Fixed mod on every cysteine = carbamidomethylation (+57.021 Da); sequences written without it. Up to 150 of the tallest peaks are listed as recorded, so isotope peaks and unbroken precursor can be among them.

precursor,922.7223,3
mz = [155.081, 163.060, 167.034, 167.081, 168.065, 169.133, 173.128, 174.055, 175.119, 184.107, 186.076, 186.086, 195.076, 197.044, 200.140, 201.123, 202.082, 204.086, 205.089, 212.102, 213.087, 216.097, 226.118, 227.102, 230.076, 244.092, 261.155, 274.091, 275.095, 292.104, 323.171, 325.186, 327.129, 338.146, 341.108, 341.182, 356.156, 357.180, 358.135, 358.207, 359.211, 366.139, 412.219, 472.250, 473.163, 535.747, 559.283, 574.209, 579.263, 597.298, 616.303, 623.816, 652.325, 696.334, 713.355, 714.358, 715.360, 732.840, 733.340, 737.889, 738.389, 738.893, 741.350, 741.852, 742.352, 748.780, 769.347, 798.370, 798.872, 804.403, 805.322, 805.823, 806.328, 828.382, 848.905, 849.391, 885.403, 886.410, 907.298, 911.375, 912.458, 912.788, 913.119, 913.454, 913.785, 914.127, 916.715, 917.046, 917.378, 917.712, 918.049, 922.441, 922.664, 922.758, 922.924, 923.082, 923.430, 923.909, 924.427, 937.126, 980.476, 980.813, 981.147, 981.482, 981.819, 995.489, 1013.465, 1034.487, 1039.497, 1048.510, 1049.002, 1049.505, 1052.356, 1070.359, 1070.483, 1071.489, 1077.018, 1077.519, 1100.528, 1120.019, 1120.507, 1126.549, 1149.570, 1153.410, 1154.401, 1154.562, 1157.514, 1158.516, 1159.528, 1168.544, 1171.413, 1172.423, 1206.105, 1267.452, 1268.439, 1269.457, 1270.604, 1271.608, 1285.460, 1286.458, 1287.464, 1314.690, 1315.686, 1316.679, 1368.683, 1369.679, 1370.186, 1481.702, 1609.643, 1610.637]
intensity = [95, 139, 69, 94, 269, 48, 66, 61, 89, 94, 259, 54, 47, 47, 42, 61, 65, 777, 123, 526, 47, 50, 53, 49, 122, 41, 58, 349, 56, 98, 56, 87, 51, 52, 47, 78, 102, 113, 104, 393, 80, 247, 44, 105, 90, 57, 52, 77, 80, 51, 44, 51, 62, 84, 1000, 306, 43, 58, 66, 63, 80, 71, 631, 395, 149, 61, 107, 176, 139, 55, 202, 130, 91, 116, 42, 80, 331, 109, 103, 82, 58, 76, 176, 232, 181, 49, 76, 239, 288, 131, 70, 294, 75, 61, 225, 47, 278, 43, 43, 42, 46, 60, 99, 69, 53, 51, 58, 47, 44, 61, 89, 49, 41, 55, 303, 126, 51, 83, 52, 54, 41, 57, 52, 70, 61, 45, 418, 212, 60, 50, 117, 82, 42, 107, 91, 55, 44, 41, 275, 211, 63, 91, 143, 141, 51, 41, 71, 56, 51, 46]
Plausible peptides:
1. NDQDTW[Dioxidation]DYTNPNLSGQGDPGSNPNK (85%)
Chemical formula: C113H164N34O48
Theoretical neutral mass: 2765.1437 Da
Precursor error: +0.5 ppm
Share of listed intensity explained: 56%
Cleavages seen: 20 of 24
Order not fixed by the main ion series: N1-D2, W6-D7, P11-N12, N24-K25
Peak labels:
y2+: 261.155
y3+: 358.207
y4+: 472.250
y5+: 559.283
y6+: 616.303
y7+: 713.355
y7++: 357.180
y8+: 828.382
y9+: 885.403
y10+: 1013.465
y11+: 1070.483
y11++: 535.747
y12+: 1157.514
y12++: 579.263
y13+: 1270.604
y15+: 1481.702
y15++: 741.350
y16++: 798.370
b2+: 230.076
b3+: 358.135
b4+: 473.163
b5+: 574.209
b7+: 907.298
b8+: 1070.359
b9+: 1171.413
b10+: 1285.460
b13+: 1609.643
y3-NH3+: 341.182
y7-NH3+: 696.334
y15-NH3++: 732.840
b3-NH3+: 341.108
b8-H2O+: 1052.356
b9-H2O+: 1153.410
b10-H2O+: 1267.452
b10-NH3+: 1268.439
a2+: 202.082
precursor-H2O+++: 916.715
precursor-NH3+++: 917.046
internal PG: 155.081
internal LS-CO: 173.128
internal NP-CO: 184.107
internal GQ: 186.086
internal LS: 201.123
internal NP: 212.102
internal DP: 213.087
internal TN: 216.097
internal DQ: 244.092
internal PNL: 325.186
internal GDPG: 327.129
internal PGSN: 356.156
internal PNLS: 412.219
internal PNLSGQ: 597.298
y3+ M+1: 359.211
y7+ M+1: 714.358
y7+ M+2: 715.360
y15-NH3++ M+1: 733.340
y15++ M+1: 741.852
y15++ M+2: 742.352
y16++ M+1: 798.872
y9+ M+1: 886.410
precursor-NH3+++ M+1: 917.378
precursor-NH3+++ M+2: 917.712
precursor-NH3+++ M+3: 918.049
y11+ M+1: 1071.489
y12+ M+1: 1158.516
y12+ M+2: 1159.528
b9+ M+1: 1172.423
y13+ M+1: 1271.608
b10+ M+1: 1286.458
b10+ M+2: 1287.464
b13+ M+1: 1610.637

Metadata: Proteolysis was carried out with trypsin. Acquired with HCD fragmentation.